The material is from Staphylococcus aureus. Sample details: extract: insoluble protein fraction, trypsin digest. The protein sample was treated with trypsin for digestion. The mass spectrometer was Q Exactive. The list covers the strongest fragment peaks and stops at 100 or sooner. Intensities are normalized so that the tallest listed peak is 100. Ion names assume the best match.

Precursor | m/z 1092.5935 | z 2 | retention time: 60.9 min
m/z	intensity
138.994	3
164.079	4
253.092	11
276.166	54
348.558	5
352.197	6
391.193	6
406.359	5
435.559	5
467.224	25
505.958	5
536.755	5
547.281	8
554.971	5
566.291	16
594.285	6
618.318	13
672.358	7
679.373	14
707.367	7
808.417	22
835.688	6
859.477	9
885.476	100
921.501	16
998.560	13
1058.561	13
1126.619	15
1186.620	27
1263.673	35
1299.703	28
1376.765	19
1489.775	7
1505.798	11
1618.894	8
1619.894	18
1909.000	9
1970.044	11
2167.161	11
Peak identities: y(2) +TR (276.166), y(3) +D (391.193), y(5) +GV (547.281), y(6) +A (618.318), y(9) +PGI (885.476), y(10) +I (998.560), y(11) +Q (1126.619), y(12) +H (1263.673), y(13) +L (1376.765), y(14) +E (1505.798), y(15) +L (1618.894), y(16)(2+) +V (859.477), y(18) +HD (1970.044), b(3) +TLH (352.197), b(4) +D (467.224), b(5) +V (566.291), b(6) +L (679.373), b(7) +E (808.417), b(8) +L (921.501), b(9) +H (1058.561), b(10) +Q (1186.620), b(11) +I (1299.703), b(18) (1909.000), b(15)-18 (1619.894), internal HD (253.092)
Best candidate: TLHDVLELHQIPGIAGVDTR, 0.99
Precursor mass error: +1.2 ppm; Cleavages seen: 14 of 19; Protein match: Carbamoyl phosphate synthase small chain (carA, P63729); Residues: 97-116; Species: Staphylococcus aureus; Observed mass: 2183.172 Da; Stretches of unproven order: T1-L2, P12-I14, G16-V17, T19-R20